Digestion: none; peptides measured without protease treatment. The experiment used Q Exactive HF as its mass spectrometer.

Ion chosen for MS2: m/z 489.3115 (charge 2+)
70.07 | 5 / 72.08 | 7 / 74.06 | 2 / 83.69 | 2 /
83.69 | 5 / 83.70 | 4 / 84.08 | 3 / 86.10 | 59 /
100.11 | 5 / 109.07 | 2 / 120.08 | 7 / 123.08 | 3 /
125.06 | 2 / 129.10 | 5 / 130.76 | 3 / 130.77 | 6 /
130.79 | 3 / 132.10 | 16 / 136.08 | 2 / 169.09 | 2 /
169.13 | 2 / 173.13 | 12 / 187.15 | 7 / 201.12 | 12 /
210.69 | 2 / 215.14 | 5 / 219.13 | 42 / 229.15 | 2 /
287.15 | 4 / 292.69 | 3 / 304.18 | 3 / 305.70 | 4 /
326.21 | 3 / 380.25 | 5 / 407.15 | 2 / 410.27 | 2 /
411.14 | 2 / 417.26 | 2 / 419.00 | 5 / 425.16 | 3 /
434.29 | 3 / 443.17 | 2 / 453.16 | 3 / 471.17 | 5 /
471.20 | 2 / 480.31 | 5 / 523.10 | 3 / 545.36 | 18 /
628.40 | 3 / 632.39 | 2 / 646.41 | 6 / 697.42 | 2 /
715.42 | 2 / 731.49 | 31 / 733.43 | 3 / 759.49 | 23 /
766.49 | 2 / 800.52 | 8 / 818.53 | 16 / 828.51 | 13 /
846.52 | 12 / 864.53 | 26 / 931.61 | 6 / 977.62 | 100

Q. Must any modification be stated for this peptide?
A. The answer is no.

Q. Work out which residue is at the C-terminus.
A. Residue: leucine or isoleucine (L/I).

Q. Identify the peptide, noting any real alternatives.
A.
  FRLKTLSL, probability 99%

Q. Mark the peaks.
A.
| m/z | ion |
|---|---|
| 74.06 | Imm-T |
| 84.08 | Imm-K-17 |
| 86.10 | Imm-L/I |
| 120.08 | Imm-F |
| 132.10 | y1 |
| 187.15 | internal TL-28 |
| 201.12 | y2-18 |
| 215.14 | internal TL |
| 219.13 | y2 |
| 287.15 | b2-17 |
| 304.18 | b2 |
| 380.25 | b6^2 |
| 417.26 | b3 |
| 480.31 | precursor-18^2 |
| 545.36 | b4 |
| 628.40 | b5-18 |
| 646.41 | b5 |
| 731.49 | a6 |
| 759.49 | b6 |
| 818.53 | a7 |
| 828.51 | b7-18 |
| 846.52 | b7 |
| 977.62 | precursor |

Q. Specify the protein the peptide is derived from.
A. 1-phosphatidylinositol 4,5-bisphosphate phosphodiesterase gamma-1 (PLCG1, P19174), residues 115 to 122.

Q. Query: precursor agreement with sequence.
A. Theory gives m/z 489.3108; the error is then +1.5 ppm.

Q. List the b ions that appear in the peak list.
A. b2, b3, b4, b5, b6 and b7.

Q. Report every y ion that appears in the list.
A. y1 and y2.